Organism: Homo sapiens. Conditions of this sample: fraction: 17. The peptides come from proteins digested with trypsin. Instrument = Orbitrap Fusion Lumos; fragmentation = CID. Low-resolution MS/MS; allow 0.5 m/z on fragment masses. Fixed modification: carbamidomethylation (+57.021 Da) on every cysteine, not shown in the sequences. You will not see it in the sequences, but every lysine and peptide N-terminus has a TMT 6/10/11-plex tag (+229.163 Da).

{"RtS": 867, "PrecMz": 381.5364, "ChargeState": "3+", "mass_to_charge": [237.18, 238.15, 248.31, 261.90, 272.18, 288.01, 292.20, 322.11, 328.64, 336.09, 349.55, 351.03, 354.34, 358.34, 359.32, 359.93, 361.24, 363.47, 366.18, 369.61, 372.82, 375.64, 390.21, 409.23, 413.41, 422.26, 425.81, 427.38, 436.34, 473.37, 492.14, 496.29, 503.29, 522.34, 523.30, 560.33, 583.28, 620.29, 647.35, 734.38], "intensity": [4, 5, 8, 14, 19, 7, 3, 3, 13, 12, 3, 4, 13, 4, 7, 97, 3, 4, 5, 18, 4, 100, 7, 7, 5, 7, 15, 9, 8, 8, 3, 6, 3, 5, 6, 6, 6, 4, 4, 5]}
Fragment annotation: 272.18 y2 +PR; 409.23 y3 +H; 496.29 y4 +S; 583.28 y5 +S; 292.20 y5++; 390.21 b1 +C; 503.29 b2 +L; 560.33 b3 +G; 647.35 b4 +S; 734.38 b5 +S; 436.34 b6++ +H; 427.38 b6-H2O++; 375.64 precursor-H2O+++
Suggested sequence: CLGSSHPR
Assignment confidence: confident
Other candidates: none found
Mods: only the fixed ones
Error: +0.7 ppm
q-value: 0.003
Source protein: FAST kinase domain-containing protein 2, mitochondrial (FASTKD2, Q9NYY8)
Location: 645-652
Species: Homo sapiens
Precursor neutral mass: 1141.587 Da
Peptide ends: one end was not made by the enzyme